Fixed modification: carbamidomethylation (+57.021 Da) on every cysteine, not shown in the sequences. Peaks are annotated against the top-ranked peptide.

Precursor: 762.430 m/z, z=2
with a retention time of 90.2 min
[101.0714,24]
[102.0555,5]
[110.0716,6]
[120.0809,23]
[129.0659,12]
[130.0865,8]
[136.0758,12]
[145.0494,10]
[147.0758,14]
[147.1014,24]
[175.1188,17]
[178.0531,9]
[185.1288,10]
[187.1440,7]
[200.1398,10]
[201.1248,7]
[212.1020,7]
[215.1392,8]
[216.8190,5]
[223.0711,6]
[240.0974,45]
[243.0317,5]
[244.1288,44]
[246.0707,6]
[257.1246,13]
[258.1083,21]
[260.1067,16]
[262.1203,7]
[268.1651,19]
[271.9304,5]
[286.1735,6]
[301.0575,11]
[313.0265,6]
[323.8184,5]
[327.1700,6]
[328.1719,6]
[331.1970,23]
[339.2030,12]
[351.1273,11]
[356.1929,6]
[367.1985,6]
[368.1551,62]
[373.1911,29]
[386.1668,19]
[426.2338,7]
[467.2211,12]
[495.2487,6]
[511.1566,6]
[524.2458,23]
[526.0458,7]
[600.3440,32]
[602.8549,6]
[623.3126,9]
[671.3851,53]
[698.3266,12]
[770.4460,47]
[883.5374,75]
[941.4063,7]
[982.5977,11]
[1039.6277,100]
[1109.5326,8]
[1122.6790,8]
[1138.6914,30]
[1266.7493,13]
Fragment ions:
175.1188,y1+ +R
600.3440,y6+
671.3851,y7+ +A
770.4460,y8+ +V
883.5374,y9+ +L
982.5977,y10+ +V
1039.6277,y11+ +G
1138.6914,y12+ +V
1266.7493,y13+ +Q
258.1083,b2+ +EQ
386.1668,b3+ +Q
240.0974,b2-H2O+
368.1551,b3-H2O+
467.2211,b4-H2O+
524.2458,b5-H2O+
623.3126,b6-H2O+
102.0555,a1+
257.1246,int(QQ)
268.1651,int(VAP)
339.2030,int(APVA)
356.1929,int(QQV)
426.2338,int(PVAAS)
101.0714,immonium Q
Match: EQQVGVLVAPVAASR
Match confidence: very high
Chemical formula: C66H114N20O21 | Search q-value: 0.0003 | Source protein: Uncharacterized protein (CHLRE_16g654800v5, A0A2K3CT47) | Taxon: Chlamydomonas reinhardtii

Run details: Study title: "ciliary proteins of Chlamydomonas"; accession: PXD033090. This sample is of Chlamydomonas reinhardtii origin. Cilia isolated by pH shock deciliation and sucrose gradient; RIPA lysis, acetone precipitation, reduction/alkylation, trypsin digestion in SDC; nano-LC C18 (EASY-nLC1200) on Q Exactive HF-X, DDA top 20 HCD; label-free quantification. Conditions of this sample: strain: 21gr (CC-1690, mt+); genotype: wild type; material: cilia. The peptides come from proteins digested with trypsin. Fragmentation used: HCD.